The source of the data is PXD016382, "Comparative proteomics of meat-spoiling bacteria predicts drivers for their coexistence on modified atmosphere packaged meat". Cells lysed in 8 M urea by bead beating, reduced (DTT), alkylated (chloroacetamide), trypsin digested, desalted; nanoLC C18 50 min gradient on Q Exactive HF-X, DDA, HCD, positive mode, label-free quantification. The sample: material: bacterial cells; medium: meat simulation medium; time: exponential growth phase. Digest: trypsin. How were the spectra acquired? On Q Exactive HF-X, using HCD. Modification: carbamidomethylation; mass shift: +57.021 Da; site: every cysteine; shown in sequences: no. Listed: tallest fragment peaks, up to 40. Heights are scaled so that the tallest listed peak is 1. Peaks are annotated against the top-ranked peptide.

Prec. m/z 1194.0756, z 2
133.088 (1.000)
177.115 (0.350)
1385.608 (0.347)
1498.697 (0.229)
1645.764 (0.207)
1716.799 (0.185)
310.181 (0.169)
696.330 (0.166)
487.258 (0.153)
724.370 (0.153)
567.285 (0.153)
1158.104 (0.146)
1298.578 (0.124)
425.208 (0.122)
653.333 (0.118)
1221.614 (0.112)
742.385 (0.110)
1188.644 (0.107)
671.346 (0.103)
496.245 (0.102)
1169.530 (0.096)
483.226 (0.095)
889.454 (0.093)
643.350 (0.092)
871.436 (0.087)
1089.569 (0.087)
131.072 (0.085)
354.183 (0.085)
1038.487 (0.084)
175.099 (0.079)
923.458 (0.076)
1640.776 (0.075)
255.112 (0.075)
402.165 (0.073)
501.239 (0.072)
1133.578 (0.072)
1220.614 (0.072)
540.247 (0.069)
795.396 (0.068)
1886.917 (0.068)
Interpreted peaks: 255.112 -> b4-H2O, 310.181 -> y2, 354.183 -> b5-H2O, 425.208 -> y3, 483.226 -> b6-H2O, 496.245 -> y4, 501.239 -> b6, 540.247 -> b7-H2O, 567.285 -> y5, 643.350 -> a8, 653.333 -> b8-H2O, 671.346 -> b8, 696.330 -> y6, 724.370 -> b9-H2O, 742.385 -> b9, 795.396 -> y7, 871.436 -> b10-H2O, 889.454 -> b10, 923.458 -> y8, 1038.487 -> y9, 1089.569 -> b12, 1169.530 -> y10, 1298.578 -> y11, 1385.608 -> y12, 1498.697 -> y13, 1645.764 -> y14, 1716.799 -> y15, 1886.917 -> y17
Proposed peptide: AGGSVEGLAFLSEMDQVEAADYK
Probability correct: 0.99
Runners-up: none close
Modifications: none
Theoretical neutral mass: 2386.0999 Da
Precursor mass error: +15.4 ppm
Matched intensity: 60%
Observed mass: 2386.137 Da